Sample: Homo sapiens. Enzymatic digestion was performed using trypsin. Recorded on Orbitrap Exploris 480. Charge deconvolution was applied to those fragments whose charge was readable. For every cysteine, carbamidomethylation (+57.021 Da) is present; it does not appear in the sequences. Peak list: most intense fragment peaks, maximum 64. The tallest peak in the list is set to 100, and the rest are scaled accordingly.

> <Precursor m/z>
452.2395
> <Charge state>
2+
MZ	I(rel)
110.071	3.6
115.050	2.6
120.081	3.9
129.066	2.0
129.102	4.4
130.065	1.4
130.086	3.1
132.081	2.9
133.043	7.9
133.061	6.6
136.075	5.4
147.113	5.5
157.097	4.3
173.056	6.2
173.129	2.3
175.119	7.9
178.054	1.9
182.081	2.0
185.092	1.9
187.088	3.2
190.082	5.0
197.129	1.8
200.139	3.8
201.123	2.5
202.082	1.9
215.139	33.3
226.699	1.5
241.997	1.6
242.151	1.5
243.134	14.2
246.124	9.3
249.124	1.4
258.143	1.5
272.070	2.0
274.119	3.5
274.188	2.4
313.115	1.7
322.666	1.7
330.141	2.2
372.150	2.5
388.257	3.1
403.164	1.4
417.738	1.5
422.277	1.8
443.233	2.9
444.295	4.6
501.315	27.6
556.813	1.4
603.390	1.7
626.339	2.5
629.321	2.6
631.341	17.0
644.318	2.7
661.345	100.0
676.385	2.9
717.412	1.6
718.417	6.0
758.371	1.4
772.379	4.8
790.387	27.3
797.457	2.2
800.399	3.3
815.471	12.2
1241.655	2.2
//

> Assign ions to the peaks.
175.119 (y1 +R), 274.188 (y2 +V), 444.295 (y4 +GL), 501.315 (y5 +G), 661.345 (y6 +C), 790.387 (y7 +E), 243.134 (b2 +LE), 403.164 (b3 +C), 644.318 (y6-NH3), 322.666 (y6-NH3++), 772.379 (y7-H2O), 215.139 (a2), 443.233 (parent-H2O++), 115.050 (int GG), 133.043 (Imm-C(cam))

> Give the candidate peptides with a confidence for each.
LECGGLVR
Match confidence: high

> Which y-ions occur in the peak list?
y1, y2, y4, y5, y6 and y7.